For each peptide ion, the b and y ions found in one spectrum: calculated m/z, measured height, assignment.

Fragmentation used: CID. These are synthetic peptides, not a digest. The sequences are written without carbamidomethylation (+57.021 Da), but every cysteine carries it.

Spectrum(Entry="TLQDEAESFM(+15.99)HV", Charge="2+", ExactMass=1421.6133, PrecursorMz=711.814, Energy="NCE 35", ions=[(215.139, 4, "b(2)"), (255.145, 5, "y(2)"), (343.198, 5, "b(3)"), (402.181, 10, "y(3)"), (458.225, 7, "b(4)"), (549.249, 26, "y(4)"), (587.267, 18, "b(5)"), (604.748, 100, "y(10)^2+"), (636.281, 79, "y(5)"), (653.274, 19, "b(11)^2+"), (658.304, 13, "b(6)"), (661.290, 4, "y(11)^2+"), (765.324, 39, "y(6)"), (787.347, 20, "b(7)"), (836.361, 44, "y(7)"), (874.379, 10, "b(8)"), (965.403, 15, "y(8)"), (1021.447, 3, "b(9)"), (1080.430, 39, "y(9)"), (1168.483, 4, "b(10)"), (1208.489, 20, "y(10)")])

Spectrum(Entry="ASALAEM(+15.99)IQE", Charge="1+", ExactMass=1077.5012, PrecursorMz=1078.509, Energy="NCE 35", ions=[(389.203, 4, "y(3)"), (414.235, 1, "b(5)"), (536.238, 13, "y(4)"), (543.277, 5, "b(6)"), (665.281, 8, "y(5)"), (690.313, 39, "b(7)"), (736.318, 10, "y(6)"), (803.397, 100, "b(8)"), (849.402, 17, "y(7)"), (920.439, 14, "y(8)"), (931.455, 72, "b(9)")])

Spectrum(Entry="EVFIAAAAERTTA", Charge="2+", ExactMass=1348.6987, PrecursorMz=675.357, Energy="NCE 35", ions=[(292.150, 8, "y(3)"), (376.187, 8, "b(3)"), (448.251, 29, "y(4)"), (489.271, 12, "b(4)"), (529.785, 29, "b(10)^2+"), (560.308, 21, "b(5)"), (561.301, 17, "y(11)^2+"), (577.294, 46, "y(5)"), (580.309, 33, "b(11)^2+"), (630.833, 71, "b(12)^2+"), (631.345, 100, "b(6)"), (648.331, 62, "y(6)"), (702.382, 38, "b(7)"), (719.368, 42, "y(7)"), (773.419, 42, "b(8)"), (790.405, 42, "y(8)"), (861.442, 46, "y(9)"), (902.462, 25, "b(9)"), (974.527, 12, "y(10)"), (1058.563, 46, "b(10)"), (1121.595, 8, "y(11)"), (1159.611, 62, "b(11)")])

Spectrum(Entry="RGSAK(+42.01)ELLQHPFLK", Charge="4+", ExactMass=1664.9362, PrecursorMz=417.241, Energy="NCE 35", ions=[(214.130, 4, "b(2)"), (252.663, 2, "y(4)^2+"), (271.656, 42, "b(5)^2+"), (294.845, 2, "y(7)^3+"), (299.843, 1, "b(8)^3+"), (301.162, 1, "b(3)"), (321.192, 2, "y(5)^2+"), (332.539, 11, "y(8)^3+"), (336.177, 26, "b(6)^2+"), (372.199, 10, "b(4)"), (375.554, 5, "y(9)^3+"), (385.221, 17, "y(6)^2+"), (388.216, 1, "b(10)^3+"), (392.719, 17, "b(7)^2+"), (407.265, 3, "y(3)"), (432.255, 16, "y(10)^3+"), (441.763, 53, "y(7)^2+"), (449.261, 9, "b(8)^2+"), (455.934, 6, "y(11)^3+"), (484.945, 2, "y(12)^3+"), (498.305, 55, "y(8)^2+"), (504.318, 4, "y(4)"), (542.305, 7, "b(5)"), (562.827, 100, "y(9)^2+"), (641.377, 2, "y(5)"), (647.880, 5, "y(10)^2+"), (671.347, 8, "b(6)"), (784.431, 1, "b(7)")])

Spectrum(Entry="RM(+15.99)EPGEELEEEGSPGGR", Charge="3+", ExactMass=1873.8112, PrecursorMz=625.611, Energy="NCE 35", ions=[(289.162, 2, "y(3)"), (386.215, 58, "y(4)"), (394.680, 2, "y(8)^2+"), (423.177, 3, "b(7)^2+"), (433.186, 6, "b(3)"), (459.202, 3, "y(9)^2+"), (473.247, 22, "y(5)"), (479.719, 17, "b(8)^2+"), (515.744, 3, "y(10)^2+"), (530.239, 55, "b(4)"), (544.240, 38, "b(9)^2+"), (580.265, 2, "y(11)^2+"), (608.761, 33, "b(10)^2+"), (659.311, 19, "y(7)"), (673.282, 100, "b(11)^2+"), (701.793, 39, "b(12)^2+"), (716.303, 4, "b(6)"), (721.823, 2, "y(14)^2+"), (745.309, 88, "b(13)^2+"), (788.353, 12, "y(8)"), (793.836, 2, "b(14)^2+"), (822.346, 3, "b(15)^2+"), (845.346, 8, "b(7)"), (850.857, 3, "b(16)^2+"), (917.396, 6, "y(9)"), (958.430, 7, "b(8)"), (1087.472, 6, "b(9)"), (1216.515, 1, "b(10)")])

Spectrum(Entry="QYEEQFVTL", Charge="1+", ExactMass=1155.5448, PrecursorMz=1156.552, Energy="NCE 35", ions=[(421.172, 3, "b(3)"), (550.214, 11, "b(4)"), (607.345, 3, "y(5)"), (678.273, 11, "b(5)"), (736.388, 2, "y(6)"), (825.341, 24, "b(6)"), (865.430, 2, "y(7)"), (924.410, 100, "b(7)"), (1025.457, 49, "b(8)")])

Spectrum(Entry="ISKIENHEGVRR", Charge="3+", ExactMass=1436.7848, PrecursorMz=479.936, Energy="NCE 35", ions=[(175.119, 5, "y(1)"), (201.123, 4, "b(2)"), (215.648, 4, "y(3)^2+"), (244.159, 7, "y(4)^2+"), (308.680, 2, "y(5)^2+"), (329.218, 3, "b(3)"), (331.220, 1, "y(2)"), (377.209, 3, "y(6)^2+"), (411.727, 2, "b(7)^2+"), (430.288, 4, "y(3)"), (434.231, 19, "y(7)^2+"), (442.302, 100, "b(4)"), (487.310, 4, "y(4)"), (498.752, 28, "y(8)^2+"), (554.293, 2, "b(10)^2+"), (555.294, 75, "y(9)^2+"), (571.345, 3, "b(5)"), (616.353, 2, "y(5)"), (619.342, 40, "y(10)^2+"), (632.344, 5, "b(11)^2+"), (662.858, 56, "y(11)^2+"), (822.447, 1, "b(7)"), (951.489, 1, "b(8)")])

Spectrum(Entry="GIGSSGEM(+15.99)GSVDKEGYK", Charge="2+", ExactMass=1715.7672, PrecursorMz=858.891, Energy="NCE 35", ions=[(310.176, 9, "y(2)"), (367.198, 35, "y(3)"), (402.198, 2, "b(5)"), (459.220, 2, "b(6)"), (496.240, 72, "y(4)"), (565.263, 9, "y(10)^2+"), (588.262, 7, "b(7)"), (624.335, 67, "y(5)"), (629.785, 5, "y(11)^2+"), (658.295, 26, "y(12)^2+"), (675.796, 9, "b(14)^2+"), (701.811, 30, "y(13)^2+"), (735.298, 5, "b(8)"), (739.362, 42, "y(6)"), (745.327, 67, "y(14)^2+"), (773.838, 100, "y(15)^2+"), (785.838, 12, "b(16)^2+"), (792.319, 7, "b(9)"), (830.380, 14, "y(16)^2+"), (838.430, 30, "y(7)"), (879.351, 7, "b(10)"), (925.463, 19, "y(8)"), (978.420, 12, "b(11)"), (982.484, 37, "y(9)"), (1093.447, 42, "b(12)"), (1129.519, 33, "y(10)"), (1221.542, 12, "b(13)"), (1258.562, 5, "y(11)"), (1315.583, 26, "y(12)"), (1350.584, 28, "b(14)"), (1402.615, 7, "y(13)"), (1407.606, 9, "b(15)"), (1489.647, 2, "y(14)"), (1546.669, 2, "y(15)"), (1570.669, 14, "b(16)")])

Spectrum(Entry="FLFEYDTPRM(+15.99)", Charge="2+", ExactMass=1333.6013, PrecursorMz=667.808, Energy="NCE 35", ions=[(261.160, 31, "b(2)"), (322.154, 3, "y(2)"), (408.228, 17, "b(3)"), (419.207, 76, "y(3)"), (520.255, 52, "y(4)"), (537.271, 80, "b(4)"), (585.285, 4, "b(9)^2+"), (594.274, 3, "y(9)^2+"), (635.282, 77, "y(5)"), (700.334, 20, "b(5)"), (798.345, 100, "y(6)"), (815.361, 23, "b(6)"), (916.409, 36, "b(7)"), (927.388, 49, "y(7)"), (1013.461, 1, "b(8)"), (1074.456, 71, "y(8)"), (1169.563, 7, "b(9)")])

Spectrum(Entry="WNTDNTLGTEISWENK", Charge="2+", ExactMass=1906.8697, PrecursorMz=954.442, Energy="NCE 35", ions=[(301.130, 4, "b(2)"), (390.198, 7, "y(3)"), (402.177, 2, "b(3)"), (517.204, 7, "b(4)"), (532.256, 2, "y(9)^2+"), (576.278, 15, "y(4)"), (588.798, 1, "y(10)^2+"), (631.247, 5, "b(5)"), (639.322, 2, "y(11)^2+"), (663.310, 68, "y(5)"), (696.344, 5, "y(12)^2+"), (732.295, 5, "b(6)"), (776.394, 27, "y(6)"), (804.381, 5, "y(14)^2+"), (845.379, 14, "b(7)"), (861.402, 3, "y(15)^2+"), (902.400, 3, "b(8)"), (905.436, 27, "y(7)"), (1003.448, 5, "b(9)"), (1006.484, 15, "y(8)"), (1063.505, 100, "y(9)"), (1132.491, 6, "b(10)"), (1176.589, 25, "y(10)"), (1245.575, 17, "b(11)"), (1277.637, 12, "y(11)"), (1332.607, 4, "b(12)"), (1391.680, 18, "y(12)"), (1506.707, 7, "y(13)"), (1518.686, 4, "b(13)"), (1607.755, 11, "y(14)"), (1647.729, 4, "b(14)"), (1761.771, 5, "b(15)")])